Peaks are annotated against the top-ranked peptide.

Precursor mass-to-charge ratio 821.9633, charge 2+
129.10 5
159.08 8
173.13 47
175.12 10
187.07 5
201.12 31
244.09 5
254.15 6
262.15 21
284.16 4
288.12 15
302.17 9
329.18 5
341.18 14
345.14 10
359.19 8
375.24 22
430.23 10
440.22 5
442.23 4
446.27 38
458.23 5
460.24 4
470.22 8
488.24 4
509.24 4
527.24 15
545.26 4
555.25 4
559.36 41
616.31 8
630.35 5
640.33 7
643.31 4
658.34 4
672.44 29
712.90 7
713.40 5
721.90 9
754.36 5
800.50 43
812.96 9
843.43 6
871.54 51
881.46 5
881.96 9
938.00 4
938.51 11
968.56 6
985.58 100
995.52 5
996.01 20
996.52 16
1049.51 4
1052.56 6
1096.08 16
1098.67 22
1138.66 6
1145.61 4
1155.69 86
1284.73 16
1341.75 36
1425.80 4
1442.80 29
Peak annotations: [(159.08, "internal TG"), (173.13, "a_2+"), (175.12, "y_1+"), (187.07, "internal GE"), (201.12, "b_2+"), (244.09, "internal GEG"), (262.15, "y_2+"), (284.16, "b_3-H2O+"), (288.12, "internal TGE"), (302.17, "b_3+"), (341.18, "b_4-H2O+"), (345.14, "internal TGEG"), (359.19, "b_4+"), (375.24, "y_3+"), (446.27, "y_4+"), (460.24, "a_5+"), (470.22, "b_5-H2O+"), (488.24, "b_5+"), (527.24, "b_6-H2O+"), (545.26, "b_6+"), (559.36, "y_5+"), (630.35, "a_7+"), (640.33, "b_7-H2O+"), (658.34, "b_7+"), (672.44, "y_6+"), (712.90, "y_14-H2O++"), (713.40, "y_14-NH3++"), (721.90, "y_14++"), (800.50, "y_7+"), (812.96, "p-H2O++"), (843.43, "b_9+"), (871.54, "y_8+"), (968.56, "y_9-NH3+"), (985.58, "y_9+"), (1098.67, "y_10+"), (1138.66, "y_11-NH3+"), (1155.69, "y_11+"), (1284.73, "y_12+"), (1341.75, "y_13+"), (1442.80, "y_14+")]
Best hit: SITGEGLNAQILALSR (prob. 99%)
PTMs: none
Elemental formula: C70H123N21O24
Calculated mass: 1641.9050 Da
Precursor error: +4.3 ppm
Explained intensity: 83%
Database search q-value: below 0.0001
Observed mass: 1641.912 Da
Order not shown by the fragments: S1-I2

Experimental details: Species in the dataset: Nitratidesulfovibrio vulgaris str. Hildenborough and Methanococcus maripaludis S2. Conditions of this sample: treatment: monoculture; material: whole cells; medium: CCMA medium, anaerobic, 37 °C; time: stationary phase. The enzyme used for digestion was trypsin. Spectra were acquired by HCD fragmentation; the instrument was Orbitrap Exploris 480.